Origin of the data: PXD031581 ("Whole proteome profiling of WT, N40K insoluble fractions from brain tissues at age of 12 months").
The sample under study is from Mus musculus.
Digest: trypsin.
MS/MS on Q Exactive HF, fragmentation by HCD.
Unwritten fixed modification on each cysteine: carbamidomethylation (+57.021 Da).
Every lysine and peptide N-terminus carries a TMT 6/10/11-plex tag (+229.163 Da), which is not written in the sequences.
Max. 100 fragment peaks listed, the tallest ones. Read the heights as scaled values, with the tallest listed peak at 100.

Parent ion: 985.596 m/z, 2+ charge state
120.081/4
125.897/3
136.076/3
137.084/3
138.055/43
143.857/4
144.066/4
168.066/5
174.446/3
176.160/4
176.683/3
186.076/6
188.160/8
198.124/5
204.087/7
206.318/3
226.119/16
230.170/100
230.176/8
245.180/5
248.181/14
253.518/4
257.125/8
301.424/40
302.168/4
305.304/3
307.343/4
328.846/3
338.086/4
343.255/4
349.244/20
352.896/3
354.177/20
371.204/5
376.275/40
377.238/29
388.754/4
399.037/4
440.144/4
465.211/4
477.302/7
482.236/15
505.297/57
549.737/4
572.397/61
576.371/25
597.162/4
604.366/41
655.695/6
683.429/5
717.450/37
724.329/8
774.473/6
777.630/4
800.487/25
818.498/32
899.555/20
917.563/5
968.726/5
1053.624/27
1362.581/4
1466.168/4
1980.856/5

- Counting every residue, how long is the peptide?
  A total of 13 residues.

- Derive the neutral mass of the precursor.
  First m/z − 1.00728, then × 2: 1969.177 Da.

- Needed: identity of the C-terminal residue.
  Lysine, i.e. K.

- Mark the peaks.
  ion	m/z
y1	376.275
y3	572.397
y7	1053.624
b1	377.238
b2	505.297
b3	604.366
b4	717.450
b5	818.498
b6	917.563
y4-NH3	683.429
b5-H2O	800.487
b6-H2O	899.555
a1	349.244
a2	477.302
a3	576.371
internal-PQ-CO	198.124
internal-PQ	226.119
internal-QQ	257.125
internal-PQQ	354.177
internal-PQQQ	482.236
F immonium	120.081
tag ion	230.170

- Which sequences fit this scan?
  1. FQVITVPQQQPVK (firm)

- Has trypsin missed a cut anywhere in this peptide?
  Zero.

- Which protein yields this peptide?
  Serine/threonine-protein kinase WNK3 (Wnk3, Q80XP9), residues 1306 to 1318.

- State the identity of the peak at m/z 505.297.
  The signal at m/z 505.297 is annotated b2: the first 2 residues (FQ), charge 1+.

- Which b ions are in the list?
  b1, b2, b3, b4, b5 and b6.